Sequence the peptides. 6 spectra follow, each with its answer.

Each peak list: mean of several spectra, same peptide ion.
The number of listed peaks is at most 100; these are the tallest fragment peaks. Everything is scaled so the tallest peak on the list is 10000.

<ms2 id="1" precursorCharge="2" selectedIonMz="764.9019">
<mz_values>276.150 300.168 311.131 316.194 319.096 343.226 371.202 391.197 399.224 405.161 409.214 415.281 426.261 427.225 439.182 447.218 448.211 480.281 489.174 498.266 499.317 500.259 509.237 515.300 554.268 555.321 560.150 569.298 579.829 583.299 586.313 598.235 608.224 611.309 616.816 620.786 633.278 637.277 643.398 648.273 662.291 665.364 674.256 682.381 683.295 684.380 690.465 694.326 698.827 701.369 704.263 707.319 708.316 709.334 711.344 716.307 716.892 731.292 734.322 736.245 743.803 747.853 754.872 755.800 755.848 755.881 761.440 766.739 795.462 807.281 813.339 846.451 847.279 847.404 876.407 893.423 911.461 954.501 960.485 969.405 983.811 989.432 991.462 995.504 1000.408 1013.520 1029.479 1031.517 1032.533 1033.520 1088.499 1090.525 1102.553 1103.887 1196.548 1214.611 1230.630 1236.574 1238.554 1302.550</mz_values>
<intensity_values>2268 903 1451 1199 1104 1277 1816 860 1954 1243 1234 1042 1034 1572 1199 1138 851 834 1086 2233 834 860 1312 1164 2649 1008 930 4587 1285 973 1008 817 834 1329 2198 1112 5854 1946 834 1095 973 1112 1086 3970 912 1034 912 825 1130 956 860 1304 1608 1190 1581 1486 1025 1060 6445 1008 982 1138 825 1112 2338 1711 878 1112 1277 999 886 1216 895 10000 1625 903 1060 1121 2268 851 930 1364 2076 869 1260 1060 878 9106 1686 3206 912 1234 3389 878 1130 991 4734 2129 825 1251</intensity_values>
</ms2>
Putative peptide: GAAVQAAILTGEGNEK (99%)
Mods: none
Ions assigned: y2+ +EK (276.150); y4+ +GN (447.218); y6+ +GE (633.278); y7+ +T (734.322); y8+ +L (847.404); y9+ +I (960.485); y10+ +A (1031.517); y11+ +A (1102.553); y12+ +Q (1230.630); b5+ (427.225); b6+ +A (498.266); b7+ +A (569.298); b8+ +I (682.381); b9+ +L (795.462); y7-H2O+ (716.307); y10-H2O+ (1013.520); b5-H2O+ (409.214); a5+ (399.224); precursor-H2O++ (755.881); y10+ isotope (1032.533)

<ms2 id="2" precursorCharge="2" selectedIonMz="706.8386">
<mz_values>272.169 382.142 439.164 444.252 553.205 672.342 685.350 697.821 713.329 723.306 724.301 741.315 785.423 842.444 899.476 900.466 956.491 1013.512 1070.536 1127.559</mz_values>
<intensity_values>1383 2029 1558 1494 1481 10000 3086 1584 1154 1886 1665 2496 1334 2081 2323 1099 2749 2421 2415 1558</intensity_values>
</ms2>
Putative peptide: GGGGGGGGGGGLPMTAPR (99%)
Mods: none
Ions assigned: y2+ +PR (272.169); y4+ +TA (444.252); y6+ +PM (672.342); y7+ +L (785.423); y8+ +G (842.444); y9+ +G (899.476); y10+ +G (956.491); y11+ +G (1013.512); y12+ +G (1070.536); y13+ +G (1127.559); b12+ (741.315); b7-H2O+ (382.142); b8-H2O+ (439.164); b10-H2O+ (553.205); b12-H2O+ (723.306); a12+ (713.329); precursor-H2O++ (697.821); b12-H2O+ isotope (724.301); y9+ isotope (900.466)

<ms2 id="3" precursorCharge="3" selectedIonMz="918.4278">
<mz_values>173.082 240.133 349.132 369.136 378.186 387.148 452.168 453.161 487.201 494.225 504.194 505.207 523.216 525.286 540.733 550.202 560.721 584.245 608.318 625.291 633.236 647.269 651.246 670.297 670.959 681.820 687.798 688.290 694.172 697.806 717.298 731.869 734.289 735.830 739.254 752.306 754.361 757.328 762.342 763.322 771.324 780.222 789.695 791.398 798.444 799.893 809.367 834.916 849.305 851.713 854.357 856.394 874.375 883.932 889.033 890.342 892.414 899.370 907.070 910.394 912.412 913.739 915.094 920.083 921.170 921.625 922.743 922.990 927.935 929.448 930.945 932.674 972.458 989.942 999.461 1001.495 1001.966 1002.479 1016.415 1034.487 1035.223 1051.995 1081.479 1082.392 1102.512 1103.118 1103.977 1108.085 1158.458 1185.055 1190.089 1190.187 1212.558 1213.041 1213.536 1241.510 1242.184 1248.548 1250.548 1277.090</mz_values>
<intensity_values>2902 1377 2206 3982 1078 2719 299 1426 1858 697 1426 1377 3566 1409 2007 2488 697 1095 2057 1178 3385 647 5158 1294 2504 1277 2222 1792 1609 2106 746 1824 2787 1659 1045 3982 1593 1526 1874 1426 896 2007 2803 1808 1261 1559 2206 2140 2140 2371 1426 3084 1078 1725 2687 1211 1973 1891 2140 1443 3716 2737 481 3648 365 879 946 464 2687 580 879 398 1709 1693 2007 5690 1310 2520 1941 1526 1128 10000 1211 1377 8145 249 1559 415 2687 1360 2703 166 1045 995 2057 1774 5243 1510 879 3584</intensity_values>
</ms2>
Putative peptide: EAEGYTTFADAHVLPASHVSYESGSK (99%)
Mods: none
Ions assigned: y4+ (378.186); y6+ +YE (670.297); y7+ +S (757.328); y8+ +V (856.394); y10++ +SH (540.733); y12+ +PA (1248.548); y16++ (834.916); y17++ +D (892.414); y18++ +A (927.935); y19++ +F (1001.495); y20++ +T (1051.995); y21++ +T (1102.512); y23++ +GY (1212.558); y24++ +E (1277.090); y24+++ (851.713); b4+ (387.148); b5+ +Y (550.202); b6+ +T (651.246); b7+ +T (752.306); b8+ +F (899.370); b12++ (647.269); y17-NH3++ (883.932); b4-H2O+ (369.136); b6-H2O+ (633.236); b7-H2O+ (734.289); b13-H2O++ (687.798); b19-H2O++ (989.942); precursor-H2O+++ (912.412); b13-H2O++ isotope (688.290); y23++ isotope (1213.041); y23++ 2nd isotope (1213.536)

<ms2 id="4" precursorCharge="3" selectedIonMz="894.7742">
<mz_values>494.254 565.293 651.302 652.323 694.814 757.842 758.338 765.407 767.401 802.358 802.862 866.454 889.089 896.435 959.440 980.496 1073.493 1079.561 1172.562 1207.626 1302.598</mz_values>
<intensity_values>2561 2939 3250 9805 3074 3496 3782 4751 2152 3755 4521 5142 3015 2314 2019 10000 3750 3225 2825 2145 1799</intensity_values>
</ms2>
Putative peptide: FEALAAHDAFVESSGAVNTISASLM[Oxidation]K (90%)
Mods: oxidation on M25
Ions assigned: y4+ (494.254); y5+ +A (565.293); y6+ +S (652.323); y7+ +I (765.407); y8+ +T (866.454); y9+ +N (980.496); y10+ +V (1079.561); y12+ +GA (1207.626); b10+ (1073.493); b11+ +V (1172.562); b12++ +E (651.302); b13++ +S (694.814); b16++ +SGA (802.358); b19++ +VNT (959.440); b15-H2O++ (757.842); precursor-NH3+++ (889.089); b15-H2O++ isotope (758.338); b16++ isotope (802.862)

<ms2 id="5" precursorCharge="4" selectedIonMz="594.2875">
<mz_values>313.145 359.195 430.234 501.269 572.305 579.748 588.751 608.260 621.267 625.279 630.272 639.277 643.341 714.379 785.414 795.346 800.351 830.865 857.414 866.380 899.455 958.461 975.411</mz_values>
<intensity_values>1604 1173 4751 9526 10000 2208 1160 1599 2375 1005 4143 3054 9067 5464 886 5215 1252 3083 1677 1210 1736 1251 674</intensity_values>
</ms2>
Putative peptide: FHGPHSHSTSTTPTGGAAAAAASPR (90%)
Mods: none
Ions assigned: y3+ +SPR (359.195); y4+ +A (430.234); y5+ +A (501.269); y6+ +A (572.305); y7+ +A (643.341); y8+ +A (714.379); y9+ +A (785.414); y11+ +GG (899.455); b7+ (800.351); b11++ (588.751); b12++ +T (639.277); b16++ (795.346); b17++ +A (830.865); b18++ +A (866.380); b20+++ +AA (625.279); b11-H2O++ (579.748); b12-H2O++ (630.272); int. PTGG (313.145)

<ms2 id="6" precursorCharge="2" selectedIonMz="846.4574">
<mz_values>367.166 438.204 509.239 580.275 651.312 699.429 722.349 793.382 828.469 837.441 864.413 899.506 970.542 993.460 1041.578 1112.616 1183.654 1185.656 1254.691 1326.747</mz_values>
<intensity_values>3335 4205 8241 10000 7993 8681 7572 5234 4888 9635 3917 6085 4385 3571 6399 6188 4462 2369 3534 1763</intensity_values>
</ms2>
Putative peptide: GHTAAAAAAAAEPALGLTK (99%)
Mods: none
Ions assigned: y7+ (699.429); y8+ +E (828.469); y9+ +A (899.506); y10+ +A (970.542); y11+ +A (1041.578); y12+ +A (1112.616); y13+ +A (1183.654); y14+ +A (1254.691); b4+ (367.166); b5+ +A (438.204); b6+ +A (509.239); b7+ +A (580.275); b8+ +A (651.312); b9+ +A (722.349); b10+ +A (793.382); b11+ +A (864.413); b12+ +E (993.460); precursor-H2O++ (837.441)

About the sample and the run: The sample was obtained from Zea mays. These are CID spectra.